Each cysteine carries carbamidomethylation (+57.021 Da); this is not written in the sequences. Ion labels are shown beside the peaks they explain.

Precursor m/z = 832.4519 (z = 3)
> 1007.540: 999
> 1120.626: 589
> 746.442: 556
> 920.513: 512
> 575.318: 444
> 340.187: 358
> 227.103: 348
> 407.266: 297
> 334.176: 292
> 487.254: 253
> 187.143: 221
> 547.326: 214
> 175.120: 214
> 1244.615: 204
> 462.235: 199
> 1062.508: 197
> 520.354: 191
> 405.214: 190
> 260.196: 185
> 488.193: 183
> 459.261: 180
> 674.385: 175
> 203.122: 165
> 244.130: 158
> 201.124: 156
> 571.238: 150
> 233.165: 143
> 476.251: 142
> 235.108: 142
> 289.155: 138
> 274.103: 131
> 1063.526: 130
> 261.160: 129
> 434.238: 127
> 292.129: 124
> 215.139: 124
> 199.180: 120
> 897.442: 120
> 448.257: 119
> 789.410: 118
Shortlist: not identified
Neutral mass: 2494.334 Da

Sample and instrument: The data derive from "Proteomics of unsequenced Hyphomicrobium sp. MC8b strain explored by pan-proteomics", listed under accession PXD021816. Sampled organism(s): Hyphomicrobium sp. MC8b. The protease here was trypsin. Recorded on Q Exactive HF.